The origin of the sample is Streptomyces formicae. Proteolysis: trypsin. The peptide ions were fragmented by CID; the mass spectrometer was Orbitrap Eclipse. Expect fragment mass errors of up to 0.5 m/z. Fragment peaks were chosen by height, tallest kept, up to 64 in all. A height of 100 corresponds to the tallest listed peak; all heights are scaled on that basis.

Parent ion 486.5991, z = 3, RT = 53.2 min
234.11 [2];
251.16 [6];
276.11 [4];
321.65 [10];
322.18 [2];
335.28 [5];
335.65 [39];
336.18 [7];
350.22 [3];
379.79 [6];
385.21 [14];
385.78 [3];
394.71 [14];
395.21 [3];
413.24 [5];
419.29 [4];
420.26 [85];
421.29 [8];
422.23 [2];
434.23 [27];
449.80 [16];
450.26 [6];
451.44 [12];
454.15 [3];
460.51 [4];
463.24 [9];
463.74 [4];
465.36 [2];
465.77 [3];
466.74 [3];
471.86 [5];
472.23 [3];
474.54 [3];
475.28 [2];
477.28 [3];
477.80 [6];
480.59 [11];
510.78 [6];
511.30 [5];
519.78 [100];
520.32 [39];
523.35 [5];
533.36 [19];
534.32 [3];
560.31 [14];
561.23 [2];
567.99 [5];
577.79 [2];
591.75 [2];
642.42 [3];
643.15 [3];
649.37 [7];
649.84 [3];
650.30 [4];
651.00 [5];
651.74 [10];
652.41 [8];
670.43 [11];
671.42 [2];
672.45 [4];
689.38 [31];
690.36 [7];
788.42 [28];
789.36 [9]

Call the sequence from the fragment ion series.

From precursor m/z 486.5991 and charge 3+, the neutral mass comes to 1456.775 Da.

y fragments, read from the C-terminus, starting with one water and one proton (19.018):
y2 276.11: +257.09 = a gap (could be A + W, or C(+57.02) + P, or E + Q, or R + T, in either order)
y3 413.24: +137.13 = H
y4 560.31: +147.07 = F
y5 689.38: +129.07 = E
y6 788.42: +99.04 = V
Final y -> MH+: 669.36 = a gap that this step does not resolve

b ions read from the N-terminal end; the starting point is a proton (1.007):
b1 420.26: +419.25 = D with the terminal +304.21
b2 533.36: +113.10 = L/I
b3 670.43: +137.07 = H

Result: [+304.2071]-DLHVEFH(257.09 Da), incomplete where a mass is shown. I and L are not distinguished.

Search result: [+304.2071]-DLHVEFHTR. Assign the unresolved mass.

- TR: calculated 257.149, observed 257.09
Calculated mass 1456.775 Da; observed 1456.775 Da.

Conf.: 99%
Peak assignments: 519.78 -> y8 2+, 420.26 -> b1, 335.65 -> b3 2+, 689.38 -> y5, 788.42 -> y6, 533.36 -> b2, 449.80 -> b5 2+, 560.31 -> y4, 394.71 -> y6 2+, 385.21 -> b4 2+, 480.59 -> precursor-H2O 3+, 670.43 -> b3, 463.24 -> y7 2+, 789.36 -> y6 M+1, 421.29 -> b1 M+1, 652.41 -> b3-H2O, 690.36 -> y5 M+1, 413.24 -> y3, 523.35 -> b6 2+, 276.11 -> y2, 534.32 -> b2 M+1, 561.23 -> y4 M+1, 671.42 -> b3 M+1